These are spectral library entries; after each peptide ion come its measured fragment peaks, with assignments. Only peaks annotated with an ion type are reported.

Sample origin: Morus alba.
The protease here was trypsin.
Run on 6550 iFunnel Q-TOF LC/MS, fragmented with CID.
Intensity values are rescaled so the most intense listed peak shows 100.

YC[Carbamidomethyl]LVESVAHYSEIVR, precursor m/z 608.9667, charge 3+
72.081 24 immonium V
86.096 74 immonium L/I
136.074 100 immonium Y
296.102 24 a2
324.097 37 b2
437.180 31 b3
580.803 34 y10^2+
603.342 18 y5
645.325 14 y11^2+
694.858 52 y12^2+
751.405 55 y13^2+
822.404 15 y14-H2O^2+
831.414 24 y14^2+
974.501 12 y8
Confidence: high

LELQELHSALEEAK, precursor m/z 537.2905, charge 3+
86.095 100 immonium L/I
147.113 9 y1
215.135 60 a2
218.146 7 y2
243.130 37 b2
356.219 6 b3
371.187 6 internal ELQ
423.236 8 b7-H2O^2+
484.267 6 b4
490.753 11 y9-NH3^2+
589.314 7 y5
627.815 11 y11^2+
684.365 39 y12^2+
748.881 14 y13^2+
Confidence: fairly high

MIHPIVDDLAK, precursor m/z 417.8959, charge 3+
70.063 27 immonium P
72.081 68 immonium V
74.059 17 y1^2+
84.081 20 immonium K-NH3
86.095 100 immonium L/I
104.051 27 immonium M
110.071 18 immonium H
130.085 16 y1-NH3
147.112 17 y1
185.126 7 internal LA
217.134 22 a2
218.146 7 y2
251.149 22 internal IH
435.747 36 y8^2+
461.232 11 b8^2+
504.275 10 y9^2+
540.262 10 internal PIVDD
560.818 32 y10^2+
561.294 17 y5
592.319 18 b5
660.352 46 y6
870.495 16 y8
921.438 7 b8
Confidence: high